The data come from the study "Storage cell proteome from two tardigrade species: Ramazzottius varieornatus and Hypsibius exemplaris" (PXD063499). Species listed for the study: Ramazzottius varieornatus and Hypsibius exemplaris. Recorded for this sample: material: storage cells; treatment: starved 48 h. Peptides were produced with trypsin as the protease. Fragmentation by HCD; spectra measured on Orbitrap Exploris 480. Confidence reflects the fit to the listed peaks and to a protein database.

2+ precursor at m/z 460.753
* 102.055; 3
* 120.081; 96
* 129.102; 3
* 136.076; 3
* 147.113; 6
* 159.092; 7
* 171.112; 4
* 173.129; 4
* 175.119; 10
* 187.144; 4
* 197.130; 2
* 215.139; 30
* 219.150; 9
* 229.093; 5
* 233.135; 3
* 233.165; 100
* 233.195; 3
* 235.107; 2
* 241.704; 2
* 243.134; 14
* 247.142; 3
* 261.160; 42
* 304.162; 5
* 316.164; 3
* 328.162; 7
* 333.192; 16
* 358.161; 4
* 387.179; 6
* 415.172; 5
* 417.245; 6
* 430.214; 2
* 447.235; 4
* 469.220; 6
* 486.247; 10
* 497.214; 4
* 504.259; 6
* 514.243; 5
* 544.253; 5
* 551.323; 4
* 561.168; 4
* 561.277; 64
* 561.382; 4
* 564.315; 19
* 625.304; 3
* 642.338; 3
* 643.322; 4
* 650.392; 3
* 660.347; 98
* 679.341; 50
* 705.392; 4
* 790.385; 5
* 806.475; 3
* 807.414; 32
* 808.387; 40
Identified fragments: a(2) at 233.165 | y(6) at 660.347 | immonium F at 120.081 | y(5) at 561.277 | b(2) at 261.160 | y(7) at 807.414 | y(2) at 333.192 | y(4)-H2O at 486.247 | internal FV-CO at 219.150 | internal VGGN at 328.162 | immonium W at 159.092 | b(4) at 417.245 | y(4) at 504.259 | y(1) at 147.113 | y(5)-NH3 at 544.253 | internal GGN at 229.093 | internal GGNW at 415.172 | y(7)-NH3 at 790.385 | y(6)-NH3 at 643.322 | y(3) at 447.235 | internal FV at 247.142 | y(1)-H2O at 129.102 | y(2)-NH3 at 316.164 | y(3)-NH3 at 430.214
Sequences that fit:
1. LFVGGNWK - high, 99%
Modifications: none
Share of listed intensity explained: 68%
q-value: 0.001
Measured neutral mass: 919.491 Da
Residues whose order the peaks leave open: none
Apparently also in the isolation window: LEDFLER, charge 2, m/z 461.24; its peaks: y(1) at 175.119 | b(2) at 243.134 | y(2) at 304.162 | b(3) at 358.161 | y(4) at 564.315 | y(5) at 679.341 | y(6) at 808.387